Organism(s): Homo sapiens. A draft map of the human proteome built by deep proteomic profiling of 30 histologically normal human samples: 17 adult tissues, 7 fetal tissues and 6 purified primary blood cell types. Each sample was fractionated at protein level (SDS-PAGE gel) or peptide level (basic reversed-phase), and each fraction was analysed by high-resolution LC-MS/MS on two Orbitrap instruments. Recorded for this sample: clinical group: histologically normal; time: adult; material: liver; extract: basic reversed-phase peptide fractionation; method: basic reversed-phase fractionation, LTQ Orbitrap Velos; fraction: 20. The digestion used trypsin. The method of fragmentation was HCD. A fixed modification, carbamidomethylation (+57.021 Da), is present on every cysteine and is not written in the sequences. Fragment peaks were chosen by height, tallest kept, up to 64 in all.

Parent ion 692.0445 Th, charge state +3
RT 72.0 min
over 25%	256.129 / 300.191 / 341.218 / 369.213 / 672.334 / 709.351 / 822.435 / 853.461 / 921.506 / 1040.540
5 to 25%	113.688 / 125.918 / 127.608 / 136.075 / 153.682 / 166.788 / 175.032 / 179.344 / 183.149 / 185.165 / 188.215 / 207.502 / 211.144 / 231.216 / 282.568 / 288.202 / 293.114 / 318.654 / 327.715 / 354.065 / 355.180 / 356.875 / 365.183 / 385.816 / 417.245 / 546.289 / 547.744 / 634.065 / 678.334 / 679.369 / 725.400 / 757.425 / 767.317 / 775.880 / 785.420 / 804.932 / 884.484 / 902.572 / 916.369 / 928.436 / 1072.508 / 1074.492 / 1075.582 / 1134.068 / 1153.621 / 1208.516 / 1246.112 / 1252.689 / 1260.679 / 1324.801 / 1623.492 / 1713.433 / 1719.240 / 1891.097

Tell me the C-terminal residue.
The residue is arginine (R).

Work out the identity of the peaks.
y15²⁺ = 853.461, y5 = 709.351, y6 = 822.435, b11 = 1040.540, a4 = 341.218, y7 = 921.506, b3 = 256.129, b4 = 369.213, b12 = 1153.621, internal-PL-CO = 183.149, y4 = 546.289, y3 = 417.245, y2 = 288.202, y10 = 1260.679, y11²⁺ = 679.369, b13 = 1252.689, y14²⁺ = 804.932, Y immonium = 136.075, internal-YQ[Deamidated] = 293.114, internal-PL = 211.144, y5²⁺ = 355.180

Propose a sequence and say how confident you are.
TGPLPPGPPPEIVIYQ[Deamidated]ELR, probability 0.99

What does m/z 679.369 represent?
Identity of m/z 679.369: y11²⁺ - the last 11 residues (PPEIVIYQELR), charge 2+.

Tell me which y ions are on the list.
y2, y3, y4, y5, y6, y7, y10, y11, y14 and y15.